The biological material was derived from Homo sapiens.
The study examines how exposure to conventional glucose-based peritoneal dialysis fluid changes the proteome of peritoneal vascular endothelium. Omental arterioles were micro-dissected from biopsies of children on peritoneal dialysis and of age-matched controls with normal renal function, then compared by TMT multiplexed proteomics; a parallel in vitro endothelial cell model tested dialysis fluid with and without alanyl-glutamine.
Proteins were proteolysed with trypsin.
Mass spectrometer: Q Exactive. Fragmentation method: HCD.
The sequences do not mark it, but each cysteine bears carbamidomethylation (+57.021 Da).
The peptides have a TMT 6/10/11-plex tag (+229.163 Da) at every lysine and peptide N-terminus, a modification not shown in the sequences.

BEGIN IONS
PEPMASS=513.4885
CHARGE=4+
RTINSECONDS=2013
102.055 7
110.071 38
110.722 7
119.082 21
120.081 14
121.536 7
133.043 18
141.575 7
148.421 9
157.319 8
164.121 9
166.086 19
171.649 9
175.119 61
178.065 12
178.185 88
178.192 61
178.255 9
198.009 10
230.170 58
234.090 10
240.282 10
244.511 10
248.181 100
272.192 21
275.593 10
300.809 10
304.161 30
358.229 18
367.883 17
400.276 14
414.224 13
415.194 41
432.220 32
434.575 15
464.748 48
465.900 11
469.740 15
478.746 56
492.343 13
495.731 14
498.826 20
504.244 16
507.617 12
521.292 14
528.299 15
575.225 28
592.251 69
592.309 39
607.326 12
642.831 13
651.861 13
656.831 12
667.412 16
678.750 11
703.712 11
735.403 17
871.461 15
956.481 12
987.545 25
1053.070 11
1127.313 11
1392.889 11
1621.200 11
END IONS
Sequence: TCQSLHINEM(ox)CQER (very high)
Mods: oxidation on M10
Elemental formula: C78[13C]4H136N25[15N]O29S3
Calculated monoisotopic mass: 2049.9233 Da
Share of listed intensity explained: 37%
Bonds covered: 7 of 13
Organism: Homo sapiens
Neutral mass: 2049.925 Da
Stretches of unproven order: T1-H6, I7-N8
Interpreted peaks:
175.119 y1
304.161 y2
432.220 y3
592.251 y4
956.481 b6
478.746 b6^2
592.309 b8^2
656.831 b9^2
415.194 y3-NH3
575.225 y4-NH3
469.740 b6-H2O^2
102.055 E immonium
110.071 H immonium
133.043 C(cam) immonium
230.170 whole tag